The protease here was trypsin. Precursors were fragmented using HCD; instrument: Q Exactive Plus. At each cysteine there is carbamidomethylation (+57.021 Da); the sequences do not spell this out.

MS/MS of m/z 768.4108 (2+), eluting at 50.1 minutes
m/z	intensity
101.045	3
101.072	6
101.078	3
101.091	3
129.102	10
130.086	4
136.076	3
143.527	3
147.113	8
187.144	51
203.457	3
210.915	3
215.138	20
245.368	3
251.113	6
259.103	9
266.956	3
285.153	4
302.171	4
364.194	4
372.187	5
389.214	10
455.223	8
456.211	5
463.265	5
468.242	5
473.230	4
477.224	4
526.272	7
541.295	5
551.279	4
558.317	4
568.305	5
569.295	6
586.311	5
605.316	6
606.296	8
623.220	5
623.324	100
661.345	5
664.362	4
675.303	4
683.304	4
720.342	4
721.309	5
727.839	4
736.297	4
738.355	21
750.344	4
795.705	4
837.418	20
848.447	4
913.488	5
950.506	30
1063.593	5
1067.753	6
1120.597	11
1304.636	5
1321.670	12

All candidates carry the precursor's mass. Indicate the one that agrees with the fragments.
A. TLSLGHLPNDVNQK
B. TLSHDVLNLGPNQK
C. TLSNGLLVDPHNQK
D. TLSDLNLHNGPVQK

TLSNGLLVDPHNQK (C). For the b and y ions, the match counts are 6 for A, 6 for B, 16 for C and 5 for D.

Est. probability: 0.99
Fragment annotation: 101.072 [imm(Q)], 129.102 [y1-H2O], 130.086 [y1-NH3], 147.113 [y1], 187.144 [a2], 215.138 [b2], 259.103 [int(SNG)], 285.153 [int(NGL)], 302.171 [b3], 372.187 [y3-NH3], 389.214 [y3], 455.223 [b5-H2O], 456.211 [b5-NH3], 473.230 [b5], 526.272 [y4], 568.305 [b6-H2O], 569.295 [b6-NH3], 586.311 [b6], 606.296 [y5-NH3], 623.324 [y5], 661.345 [y12++], 720.342 [y6-H2O], 738.355 [y6], 837.418 [y7], 913.488 [b9], 950.506 [y8], 1063.593 [y9], 1120.597 [y10], 1304.636 [y12-NH3], 1321.670 [y12]